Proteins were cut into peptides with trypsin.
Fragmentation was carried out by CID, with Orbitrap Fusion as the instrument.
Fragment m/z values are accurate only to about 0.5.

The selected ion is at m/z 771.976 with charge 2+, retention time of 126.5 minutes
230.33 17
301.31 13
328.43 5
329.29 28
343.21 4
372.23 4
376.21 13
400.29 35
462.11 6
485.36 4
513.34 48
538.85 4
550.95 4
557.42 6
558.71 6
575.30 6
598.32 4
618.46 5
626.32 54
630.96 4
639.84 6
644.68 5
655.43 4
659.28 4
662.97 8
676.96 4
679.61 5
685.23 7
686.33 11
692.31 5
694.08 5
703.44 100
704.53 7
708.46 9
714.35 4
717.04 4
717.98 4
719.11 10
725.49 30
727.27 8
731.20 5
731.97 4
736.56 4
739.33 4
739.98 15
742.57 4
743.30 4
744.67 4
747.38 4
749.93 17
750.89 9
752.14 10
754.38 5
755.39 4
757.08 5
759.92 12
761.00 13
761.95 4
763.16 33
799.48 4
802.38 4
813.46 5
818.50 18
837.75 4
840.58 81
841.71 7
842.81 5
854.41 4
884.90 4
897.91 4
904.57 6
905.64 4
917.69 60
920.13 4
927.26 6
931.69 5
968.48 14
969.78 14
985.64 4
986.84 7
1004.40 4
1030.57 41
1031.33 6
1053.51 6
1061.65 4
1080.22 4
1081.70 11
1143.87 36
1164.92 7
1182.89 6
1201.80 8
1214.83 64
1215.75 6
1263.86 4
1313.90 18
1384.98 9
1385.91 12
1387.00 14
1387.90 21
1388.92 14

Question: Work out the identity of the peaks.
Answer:
703.44,y6
840.58,b6
1214.83,y11
917.69,y8
626.32,b4
513.34,b3
1030.57,y9
1143.87,y10
400.29,b2
763.16,precursor-H2O^2+
725.49,b5
329.29,b1
818.50,y7
968.48,b7
301.31,a1
1081.70,b8
686.33,y6-NH3
704.53,y6 iso1
841.71,b6 iso1
575.30,y5
1215.75,y11 iso1
557.42,y5-H2O
1182.89,b9
372.23,a2
1263.86,b10-H2O
485.36,a3

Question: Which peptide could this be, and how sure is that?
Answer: (tmt)-VALIVDQITVSR
Est. probability: 99%

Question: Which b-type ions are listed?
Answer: b1, b2, b3, b4, b5, b6, b7, b8 and b9.

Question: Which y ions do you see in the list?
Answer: y5, y6, y7, y8, y9, y10 and y11.